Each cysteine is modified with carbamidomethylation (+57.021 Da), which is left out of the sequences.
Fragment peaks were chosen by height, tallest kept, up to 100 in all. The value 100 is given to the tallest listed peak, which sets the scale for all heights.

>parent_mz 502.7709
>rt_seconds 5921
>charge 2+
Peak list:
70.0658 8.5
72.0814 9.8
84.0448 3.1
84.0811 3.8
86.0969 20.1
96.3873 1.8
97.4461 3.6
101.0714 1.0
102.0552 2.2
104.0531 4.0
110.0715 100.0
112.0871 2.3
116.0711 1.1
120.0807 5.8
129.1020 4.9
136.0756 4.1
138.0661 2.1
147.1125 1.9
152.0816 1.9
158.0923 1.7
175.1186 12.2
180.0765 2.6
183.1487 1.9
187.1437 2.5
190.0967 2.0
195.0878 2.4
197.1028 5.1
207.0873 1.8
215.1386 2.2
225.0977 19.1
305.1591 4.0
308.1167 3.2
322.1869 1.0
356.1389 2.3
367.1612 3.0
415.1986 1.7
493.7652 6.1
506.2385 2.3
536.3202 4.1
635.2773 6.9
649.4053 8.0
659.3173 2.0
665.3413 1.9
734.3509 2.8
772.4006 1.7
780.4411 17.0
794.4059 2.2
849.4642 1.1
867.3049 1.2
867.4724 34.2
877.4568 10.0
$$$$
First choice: HSMLTIFR (0.99)
Elemental formula: C45H73N13O11S
Calculated mass: 1003.5273 Da
Intensity explained: 73%
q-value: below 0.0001
Protein match: 1-acyl-sn-glycerol-3-phosphate acyltransferase alpha (Agpat1, O35083)
Organism: Mus musculus
Residues whose order the peaks leave open: T5-I6
Labelled peaks:
mz,ion
175.1186,y1
322.1869,y2
536.3202,y4
649.4053,y5
780.4411,y6
867.4724,y7
225.0977,b2
356.1389,b3
158.0923,y1-17
305.1591,y2-17
849.4642,y7-18
207.0873,b2-18
665.3413,b6-18
197.1028,a2
493.7652,parent-18^2+
187.1437,LT-28 internal
215.1386,LT internal
86.0969,immonium L/I
104.0531,immonium M
110.0715,immonium H
112.0871,immonium R-17
120.0807,immonium F
Probable co-eluting peptide: VKEGMNIVEAMER [z=3] - y4 506.2385, y5 635.2773, b6 659.3173, y6 734.3509, b7 772.4006

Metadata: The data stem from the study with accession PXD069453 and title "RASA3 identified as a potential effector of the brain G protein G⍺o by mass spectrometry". The specimen is from Mus musculus. Sample conditions: material: whole brain lysate immunoprecipitate; treatment: anti-Gαo IP, GDP; dose: 100 µM nucleotide; extract: gel plug in-gel tryptic digest. Protease: trypsin. Acquired on Q Exactive Plus with HCD.